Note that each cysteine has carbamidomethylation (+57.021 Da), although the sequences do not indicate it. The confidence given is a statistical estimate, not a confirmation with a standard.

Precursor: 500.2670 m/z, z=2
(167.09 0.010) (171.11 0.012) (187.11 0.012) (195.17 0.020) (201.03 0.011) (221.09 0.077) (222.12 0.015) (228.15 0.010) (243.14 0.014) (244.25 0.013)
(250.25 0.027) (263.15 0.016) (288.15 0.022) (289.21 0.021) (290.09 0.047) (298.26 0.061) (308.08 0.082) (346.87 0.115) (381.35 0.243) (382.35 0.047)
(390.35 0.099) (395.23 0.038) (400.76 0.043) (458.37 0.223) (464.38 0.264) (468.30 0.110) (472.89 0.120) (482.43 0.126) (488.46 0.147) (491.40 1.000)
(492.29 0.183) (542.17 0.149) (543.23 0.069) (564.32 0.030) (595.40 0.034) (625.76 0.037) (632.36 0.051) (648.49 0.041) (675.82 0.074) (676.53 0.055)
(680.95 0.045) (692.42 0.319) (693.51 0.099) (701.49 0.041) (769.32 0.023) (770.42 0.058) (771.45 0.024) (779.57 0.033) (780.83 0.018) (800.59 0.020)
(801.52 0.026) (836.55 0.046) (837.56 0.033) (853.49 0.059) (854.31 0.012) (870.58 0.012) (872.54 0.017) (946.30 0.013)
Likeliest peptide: YGSPHPTLK
Estimated confidence: 99%
Not ruled out: none found
Modifications: none | Formula: C46H70N12O13 | Theoretical neutral mass: 998.5185 Da | Residues whose order the peaks leave open: P6-L8
Ions assigned: y4 (458.37), y5 (595.40), y5++ (298.26), y6 (692.42), y6++ (346.87), y7 (779.57), y7++ (390.35), y8 (836.55), b2 (221.09), b3 (308.08), b5 (542.17), b8 (853.49), y7-H2O++ (381.35), b3-H2O (290.09), parent-H2O++ (491.40), b5 M+1 (543.23), y6 M+1 (693.51), b8 M+1 (854.31)

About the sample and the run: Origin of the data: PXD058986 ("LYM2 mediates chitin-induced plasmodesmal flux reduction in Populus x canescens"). Origin (species): Populus tremula x Populus alba. Recorded for this sample: strain: INRA 717-1B4; material: leaf; extract: chitin bead affinity pull-down, SDS-PAGE gel slice in-gel tryptic digest. Digest: trypsin. Data acquired on LTQ Orbitrap Velos. MS2 resolution: low (0.5 m/z tolerance).